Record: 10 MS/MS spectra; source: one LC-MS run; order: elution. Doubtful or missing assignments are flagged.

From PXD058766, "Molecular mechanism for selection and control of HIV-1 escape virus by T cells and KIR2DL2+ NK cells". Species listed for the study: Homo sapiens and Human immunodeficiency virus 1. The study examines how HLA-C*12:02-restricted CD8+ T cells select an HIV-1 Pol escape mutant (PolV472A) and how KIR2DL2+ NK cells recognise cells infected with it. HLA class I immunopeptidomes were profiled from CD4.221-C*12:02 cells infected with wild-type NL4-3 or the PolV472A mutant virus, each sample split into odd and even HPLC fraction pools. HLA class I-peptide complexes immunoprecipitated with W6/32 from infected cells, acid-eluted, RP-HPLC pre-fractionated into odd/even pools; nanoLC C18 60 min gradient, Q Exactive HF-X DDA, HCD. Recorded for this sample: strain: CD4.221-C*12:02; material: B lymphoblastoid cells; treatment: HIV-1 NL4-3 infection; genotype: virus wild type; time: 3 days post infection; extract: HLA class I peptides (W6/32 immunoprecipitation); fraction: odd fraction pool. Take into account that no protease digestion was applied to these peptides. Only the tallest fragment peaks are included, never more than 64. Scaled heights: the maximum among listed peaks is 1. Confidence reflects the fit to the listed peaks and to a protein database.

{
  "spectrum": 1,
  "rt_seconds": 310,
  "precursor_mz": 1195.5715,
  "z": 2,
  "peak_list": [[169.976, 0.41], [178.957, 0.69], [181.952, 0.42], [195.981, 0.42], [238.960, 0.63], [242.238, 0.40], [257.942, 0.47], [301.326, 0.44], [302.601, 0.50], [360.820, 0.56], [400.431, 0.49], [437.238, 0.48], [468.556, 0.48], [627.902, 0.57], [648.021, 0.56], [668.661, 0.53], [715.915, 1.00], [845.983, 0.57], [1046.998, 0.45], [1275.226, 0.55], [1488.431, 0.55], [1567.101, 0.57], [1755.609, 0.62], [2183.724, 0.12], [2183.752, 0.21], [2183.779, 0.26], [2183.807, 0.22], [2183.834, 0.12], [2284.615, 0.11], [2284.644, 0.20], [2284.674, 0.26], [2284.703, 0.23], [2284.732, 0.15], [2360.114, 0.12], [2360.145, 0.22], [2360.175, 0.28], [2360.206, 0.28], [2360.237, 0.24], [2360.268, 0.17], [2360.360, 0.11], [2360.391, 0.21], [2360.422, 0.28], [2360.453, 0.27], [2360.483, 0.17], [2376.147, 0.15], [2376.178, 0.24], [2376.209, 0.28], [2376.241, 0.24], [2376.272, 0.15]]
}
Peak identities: no assignments
Candidate peptides: no confident match

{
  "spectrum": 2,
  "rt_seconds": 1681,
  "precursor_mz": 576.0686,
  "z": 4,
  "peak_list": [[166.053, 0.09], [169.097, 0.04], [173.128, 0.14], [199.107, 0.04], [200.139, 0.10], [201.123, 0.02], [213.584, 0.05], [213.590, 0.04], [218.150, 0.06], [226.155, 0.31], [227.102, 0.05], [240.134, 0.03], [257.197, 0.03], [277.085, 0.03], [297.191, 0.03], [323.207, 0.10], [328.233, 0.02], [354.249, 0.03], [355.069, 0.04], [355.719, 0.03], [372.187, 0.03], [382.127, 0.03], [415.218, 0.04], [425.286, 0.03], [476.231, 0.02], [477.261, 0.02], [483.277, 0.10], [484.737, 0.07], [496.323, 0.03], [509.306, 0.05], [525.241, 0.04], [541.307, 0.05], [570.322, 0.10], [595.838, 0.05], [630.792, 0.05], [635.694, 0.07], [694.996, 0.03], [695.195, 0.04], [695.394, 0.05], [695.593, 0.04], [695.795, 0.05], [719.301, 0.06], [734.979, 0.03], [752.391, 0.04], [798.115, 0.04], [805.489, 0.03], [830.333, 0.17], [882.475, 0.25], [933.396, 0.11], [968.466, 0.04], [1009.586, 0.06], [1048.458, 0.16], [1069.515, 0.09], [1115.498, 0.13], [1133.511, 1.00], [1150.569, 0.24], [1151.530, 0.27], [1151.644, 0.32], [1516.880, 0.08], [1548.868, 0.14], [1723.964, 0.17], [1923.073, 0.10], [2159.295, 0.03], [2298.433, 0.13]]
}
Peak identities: no assignments
Candidate peptides: unknown

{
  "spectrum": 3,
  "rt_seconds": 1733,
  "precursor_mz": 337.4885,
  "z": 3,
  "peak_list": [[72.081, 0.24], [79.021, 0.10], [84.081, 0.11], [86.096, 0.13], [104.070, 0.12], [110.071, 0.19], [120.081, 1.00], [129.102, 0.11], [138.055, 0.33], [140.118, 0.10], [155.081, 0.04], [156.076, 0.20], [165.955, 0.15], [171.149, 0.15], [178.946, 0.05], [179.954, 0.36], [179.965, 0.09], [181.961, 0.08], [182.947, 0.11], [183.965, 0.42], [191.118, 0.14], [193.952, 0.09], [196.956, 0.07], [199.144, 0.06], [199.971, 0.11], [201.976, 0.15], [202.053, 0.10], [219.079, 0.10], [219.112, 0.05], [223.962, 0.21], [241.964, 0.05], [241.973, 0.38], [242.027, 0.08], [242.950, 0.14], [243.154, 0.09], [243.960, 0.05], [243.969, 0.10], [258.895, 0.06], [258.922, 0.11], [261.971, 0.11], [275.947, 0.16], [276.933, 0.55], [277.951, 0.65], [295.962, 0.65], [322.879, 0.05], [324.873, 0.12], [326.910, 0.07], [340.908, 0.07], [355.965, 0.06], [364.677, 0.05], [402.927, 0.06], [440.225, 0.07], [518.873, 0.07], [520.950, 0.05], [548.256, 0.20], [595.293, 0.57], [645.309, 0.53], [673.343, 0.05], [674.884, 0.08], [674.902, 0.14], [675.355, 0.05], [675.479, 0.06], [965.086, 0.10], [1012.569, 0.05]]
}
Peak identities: y1 156.076, y5 548.256, y6 645.309, b2 219.112, a2 191.118, immonium H 110.071, immonium F 120.081
Candidate peptides: {"FAM[+15.9949]PPGHTH": "uncertain"}

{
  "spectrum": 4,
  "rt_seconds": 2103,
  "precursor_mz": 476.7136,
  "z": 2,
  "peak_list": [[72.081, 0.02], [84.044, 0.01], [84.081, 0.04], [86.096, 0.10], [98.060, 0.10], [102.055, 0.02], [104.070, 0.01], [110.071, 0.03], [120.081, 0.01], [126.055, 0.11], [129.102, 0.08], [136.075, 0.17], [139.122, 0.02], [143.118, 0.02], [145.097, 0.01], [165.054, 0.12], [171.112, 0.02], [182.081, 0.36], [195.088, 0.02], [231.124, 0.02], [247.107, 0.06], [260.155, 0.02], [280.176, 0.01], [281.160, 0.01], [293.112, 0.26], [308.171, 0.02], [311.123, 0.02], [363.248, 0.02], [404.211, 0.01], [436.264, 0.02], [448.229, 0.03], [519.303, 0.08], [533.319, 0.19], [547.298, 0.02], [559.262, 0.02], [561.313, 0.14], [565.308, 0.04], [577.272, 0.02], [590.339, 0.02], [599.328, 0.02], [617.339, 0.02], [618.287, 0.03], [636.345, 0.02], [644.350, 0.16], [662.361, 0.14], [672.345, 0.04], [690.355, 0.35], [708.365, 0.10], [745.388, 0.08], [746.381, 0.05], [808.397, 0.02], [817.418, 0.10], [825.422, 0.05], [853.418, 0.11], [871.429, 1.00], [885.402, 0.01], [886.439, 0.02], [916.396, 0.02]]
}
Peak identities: no assignments
Candidate peptides: unidentified

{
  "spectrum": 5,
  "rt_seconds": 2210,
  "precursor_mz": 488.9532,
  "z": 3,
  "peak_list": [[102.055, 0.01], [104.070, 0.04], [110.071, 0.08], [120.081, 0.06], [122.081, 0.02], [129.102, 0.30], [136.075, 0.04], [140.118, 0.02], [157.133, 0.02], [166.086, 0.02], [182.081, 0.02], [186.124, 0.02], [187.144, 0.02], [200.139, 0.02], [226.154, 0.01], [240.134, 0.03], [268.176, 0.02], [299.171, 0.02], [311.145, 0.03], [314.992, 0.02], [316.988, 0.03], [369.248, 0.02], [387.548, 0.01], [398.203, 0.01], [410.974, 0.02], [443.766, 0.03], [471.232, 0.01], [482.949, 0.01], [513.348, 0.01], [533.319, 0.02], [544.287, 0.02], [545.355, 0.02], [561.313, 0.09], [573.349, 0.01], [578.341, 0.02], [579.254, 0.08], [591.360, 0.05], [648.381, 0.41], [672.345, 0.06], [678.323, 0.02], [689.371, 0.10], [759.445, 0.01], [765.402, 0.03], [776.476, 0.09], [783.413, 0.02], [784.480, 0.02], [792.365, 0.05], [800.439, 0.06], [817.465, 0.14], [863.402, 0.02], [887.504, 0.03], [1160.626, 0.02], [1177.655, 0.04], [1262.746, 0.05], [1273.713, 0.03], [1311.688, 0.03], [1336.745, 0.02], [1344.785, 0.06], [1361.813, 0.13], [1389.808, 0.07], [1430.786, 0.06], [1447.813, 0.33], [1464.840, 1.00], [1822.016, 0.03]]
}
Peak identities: y5 591.360, y6 648.381, y7 776.476, y11 1336.745, b4 561.313, b5 689.371, b6 817.465, b9 1177.655, b11 1389.808, y7-NH3 759.445, y8-NH3 887.504, b2-NH3 268.176, b4-NH3 544.287, b5-NH3 672.345, b6-NH3 800.439, b9-NH3 1160.626, b10-NH3 1273.713, a4 533.319, a11 1361.813, precursor-H2O^3+ 482.949, precursor 1464.840, immonium E 102.055, immonium F 120.081
Candidate peptides: {"KRFEQKGFRLVG": "secure"}
Precursor error: +1.1 ppm
Explained intensity: 59%
Order not fixed by the main ion series: R2-E4, F8-R9, L10-V11

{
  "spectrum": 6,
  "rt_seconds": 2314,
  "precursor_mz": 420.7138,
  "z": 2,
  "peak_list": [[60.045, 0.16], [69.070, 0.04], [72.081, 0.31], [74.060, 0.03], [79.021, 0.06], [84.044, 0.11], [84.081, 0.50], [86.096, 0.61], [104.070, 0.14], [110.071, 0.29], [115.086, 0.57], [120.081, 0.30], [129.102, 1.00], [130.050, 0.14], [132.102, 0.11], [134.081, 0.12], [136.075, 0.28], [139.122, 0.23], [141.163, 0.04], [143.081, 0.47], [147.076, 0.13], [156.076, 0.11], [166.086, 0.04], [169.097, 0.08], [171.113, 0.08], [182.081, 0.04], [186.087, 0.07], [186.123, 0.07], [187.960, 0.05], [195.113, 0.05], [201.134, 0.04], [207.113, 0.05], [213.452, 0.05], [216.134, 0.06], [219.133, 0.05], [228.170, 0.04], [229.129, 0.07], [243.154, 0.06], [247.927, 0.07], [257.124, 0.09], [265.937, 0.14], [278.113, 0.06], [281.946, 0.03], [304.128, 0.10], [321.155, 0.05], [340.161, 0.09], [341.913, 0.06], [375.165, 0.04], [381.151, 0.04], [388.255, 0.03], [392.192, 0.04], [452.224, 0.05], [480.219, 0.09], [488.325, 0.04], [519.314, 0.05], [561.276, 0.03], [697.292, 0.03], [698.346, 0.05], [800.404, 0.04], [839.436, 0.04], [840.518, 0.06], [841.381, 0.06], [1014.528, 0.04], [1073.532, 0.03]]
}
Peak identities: no assignments
Candidate peptides: no confident match

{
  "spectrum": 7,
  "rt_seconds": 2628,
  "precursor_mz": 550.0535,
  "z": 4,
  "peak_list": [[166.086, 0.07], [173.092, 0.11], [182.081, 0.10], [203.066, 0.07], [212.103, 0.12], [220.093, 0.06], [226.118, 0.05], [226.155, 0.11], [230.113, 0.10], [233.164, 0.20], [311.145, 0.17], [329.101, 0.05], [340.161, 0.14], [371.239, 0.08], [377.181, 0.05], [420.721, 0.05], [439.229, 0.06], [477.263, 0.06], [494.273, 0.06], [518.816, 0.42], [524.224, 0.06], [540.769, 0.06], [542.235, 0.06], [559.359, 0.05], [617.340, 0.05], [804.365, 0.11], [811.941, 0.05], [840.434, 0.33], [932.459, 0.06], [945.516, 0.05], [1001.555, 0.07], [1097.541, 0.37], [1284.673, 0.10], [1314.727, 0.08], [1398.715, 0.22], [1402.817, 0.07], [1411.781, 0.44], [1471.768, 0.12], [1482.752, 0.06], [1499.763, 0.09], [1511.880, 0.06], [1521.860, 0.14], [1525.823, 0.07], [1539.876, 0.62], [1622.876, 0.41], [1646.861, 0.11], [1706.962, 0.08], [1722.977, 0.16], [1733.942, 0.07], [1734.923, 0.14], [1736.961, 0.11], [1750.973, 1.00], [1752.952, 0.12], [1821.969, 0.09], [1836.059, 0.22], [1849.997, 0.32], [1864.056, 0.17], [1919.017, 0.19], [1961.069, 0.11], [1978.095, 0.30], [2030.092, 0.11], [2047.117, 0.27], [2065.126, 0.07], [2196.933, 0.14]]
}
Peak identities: y2 220.093, b2 226.155, b12 1402.817, b13 1539.876, b15 1750.973, b16 1864.056, b17 1978.095, b18 2065.126, y2-NH3 203.066, b13-H2O 1521.860, b15-NH3 1733.942, b17-NH3 1961.069, b18-H2O 2047.117, a13 1511.880, a15 1722.977, a16 1836.059, internal-TRI 371.239, internal-PNIN 439.229
Candidate peptides: {"KPPKVAFTTRIYHPNINSN": "probable"}
Precursor error: +2.1 ppm
Explained intensity: 37%
Order not fixed by the main ion series: K1-P2, P3-Y12, P14-N15

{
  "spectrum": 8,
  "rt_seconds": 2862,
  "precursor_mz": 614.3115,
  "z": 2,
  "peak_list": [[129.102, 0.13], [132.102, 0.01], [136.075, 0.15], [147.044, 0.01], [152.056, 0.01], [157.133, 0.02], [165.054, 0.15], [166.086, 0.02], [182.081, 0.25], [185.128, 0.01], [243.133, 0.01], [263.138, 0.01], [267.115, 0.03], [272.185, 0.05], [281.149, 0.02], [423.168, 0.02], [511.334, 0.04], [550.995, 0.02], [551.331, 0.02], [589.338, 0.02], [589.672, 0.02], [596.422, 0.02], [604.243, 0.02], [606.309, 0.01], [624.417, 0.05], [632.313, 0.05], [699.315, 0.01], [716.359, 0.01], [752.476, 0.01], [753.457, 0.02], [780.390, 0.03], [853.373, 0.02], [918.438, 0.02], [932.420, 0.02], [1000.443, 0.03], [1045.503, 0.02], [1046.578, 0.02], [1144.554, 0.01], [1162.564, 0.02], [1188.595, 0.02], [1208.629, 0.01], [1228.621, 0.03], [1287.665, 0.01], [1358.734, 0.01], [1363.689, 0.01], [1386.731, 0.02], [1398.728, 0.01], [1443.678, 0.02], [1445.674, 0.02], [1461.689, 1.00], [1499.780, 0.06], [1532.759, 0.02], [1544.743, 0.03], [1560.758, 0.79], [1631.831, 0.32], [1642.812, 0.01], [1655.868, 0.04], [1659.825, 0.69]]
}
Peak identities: y1 182.081, y7 853.373, y8 1000.443, b6 716.359, b8 918.438, immonium Y 136.075
Candidate peptides: {"KVFPEDMAKY": "favoured"}

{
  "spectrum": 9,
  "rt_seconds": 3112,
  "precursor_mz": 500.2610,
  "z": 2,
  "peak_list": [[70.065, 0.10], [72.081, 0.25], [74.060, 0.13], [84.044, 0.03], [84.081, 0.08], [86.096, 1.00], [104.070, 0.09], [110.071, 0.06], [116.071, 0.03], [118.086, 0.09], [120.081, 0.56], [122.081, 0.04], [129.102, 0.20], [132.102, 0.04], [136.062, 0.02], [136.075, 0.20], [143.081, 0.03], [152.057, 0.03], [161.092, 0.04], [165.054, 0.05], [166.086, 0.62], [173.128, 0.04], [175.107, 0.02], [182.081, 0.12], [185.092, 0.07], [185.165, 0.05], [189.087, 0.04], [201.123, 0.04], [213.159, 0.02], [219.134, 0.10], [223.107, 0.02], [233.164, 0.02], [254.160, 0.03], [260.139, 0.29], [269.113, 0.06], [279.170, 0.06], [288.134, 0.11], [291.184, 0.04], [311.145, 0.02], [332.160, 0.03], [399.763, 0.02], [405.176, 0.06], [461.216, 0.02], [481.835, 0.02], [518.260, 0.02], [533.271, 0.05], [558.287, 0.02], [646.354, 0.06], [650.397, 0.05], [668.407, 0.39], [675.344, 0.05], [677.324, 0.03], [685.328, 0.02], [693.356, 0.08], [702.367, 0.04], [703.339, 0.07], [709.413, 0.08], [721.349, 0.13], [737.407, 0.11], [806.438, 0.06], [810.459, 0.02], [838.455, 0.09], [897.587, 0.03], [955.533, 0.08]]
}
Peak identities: y1 166.086, y2 279.170, b2 189.087, b6 558.287, b7 721.349, b7-H2O 703.339, a2 161.092, a7 693.356, internal-PGSY 405.176, internal-PGSYI 518.260, immonium P 70.065, immonium T 74.060, immonium K-NH3 84.081, immonium L/I 86.096, immonium F 120.081, immonium Y 136.075
Candidate peptides: {"STKPGSYIF": "uncertain"}

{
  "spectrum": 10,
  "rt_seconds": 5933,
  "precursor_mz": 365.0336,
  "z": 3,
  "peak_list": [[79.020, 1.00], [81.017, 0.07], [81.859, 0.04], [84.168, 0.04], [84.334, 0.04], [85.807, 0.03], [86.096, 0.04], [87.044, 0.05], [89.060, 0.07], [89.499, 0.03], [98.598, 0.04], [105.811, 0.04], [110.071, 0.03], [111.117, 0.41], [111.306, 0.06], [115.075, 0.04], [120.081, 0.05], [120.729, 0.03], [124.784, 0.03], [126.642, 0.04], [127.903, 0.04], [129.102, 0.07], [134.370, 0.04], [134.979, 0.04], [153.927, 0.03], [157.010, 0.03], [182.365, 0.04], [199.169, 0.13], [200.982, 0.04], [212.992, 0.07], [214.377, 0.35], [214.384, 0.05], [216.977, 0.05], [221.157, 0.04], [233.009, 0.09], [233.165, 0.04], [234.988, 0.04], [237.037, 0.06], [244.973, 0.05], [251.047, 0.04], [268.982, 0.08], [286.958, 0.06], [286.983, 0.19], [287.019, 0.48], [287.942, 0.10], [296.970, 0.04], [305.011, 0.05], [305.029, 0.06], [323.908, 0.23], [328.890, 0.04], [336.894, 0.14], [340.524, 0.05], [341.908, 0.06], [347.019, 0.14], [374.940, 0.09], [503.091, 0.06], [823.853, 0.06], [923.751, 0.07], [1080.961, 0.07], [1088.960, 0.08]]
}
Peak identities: no assignments
Candidate peptides: no peptide assigned